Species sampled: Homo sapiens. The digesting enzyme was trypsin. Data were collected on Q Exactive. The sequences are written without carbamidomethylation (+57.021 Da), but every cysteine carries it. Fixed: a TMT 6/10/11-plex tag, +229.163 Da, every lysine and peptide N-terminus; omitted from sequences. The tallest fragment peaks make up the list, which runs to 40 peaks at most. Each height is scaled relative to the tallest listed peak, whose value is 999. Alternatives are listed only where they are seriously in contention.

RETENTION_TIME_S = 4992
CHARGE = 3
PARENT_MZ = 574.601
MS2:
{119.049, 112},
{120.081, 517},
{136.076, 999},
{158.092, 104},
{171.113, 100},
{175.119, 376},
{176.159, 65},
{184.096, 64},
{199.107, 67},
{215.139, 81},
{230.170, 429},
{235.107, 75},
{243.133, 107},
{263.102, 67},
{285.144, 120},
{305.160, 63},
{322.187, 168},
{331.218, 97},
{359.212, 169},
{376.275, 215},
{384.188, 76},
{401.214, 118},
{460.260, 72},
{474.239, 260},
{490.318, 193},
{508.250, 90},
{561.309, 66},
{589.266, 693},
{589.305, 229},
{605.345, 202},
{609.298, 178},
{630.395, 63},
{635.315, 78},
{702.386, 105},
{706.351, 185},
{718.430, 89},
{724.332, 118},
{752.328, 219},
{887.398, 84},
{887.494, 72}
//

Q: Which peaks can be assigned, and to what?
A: 175.119 y1; 322.187 y2; 508.250 y4; 609.298 y5; 706.351 y6; 359.212 b1; 474.239 b2; 589.266 b3; 752.328 b4; 158.092 y1-NH3; 305.160 y2-NH3; 331.218 a1; 724.332 a4; 171.113 int. TP-CO; 199.107 int. TP; 120.081 imm. F; 136.076 imm. Y; 230.170 tag ion

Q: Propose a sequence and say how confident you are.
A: EN[Deamidated]DYYTPTGEFR
Match confidence: confident

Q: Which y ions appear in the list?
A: y1, y2, y4, y5 and y6.

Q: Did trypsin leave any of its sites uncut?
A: No missed cleavages.

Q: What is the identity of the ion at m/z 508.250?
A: Ion y4 is the peak at m/z 508.250: the last 4 residues (GEFR), charge 1+.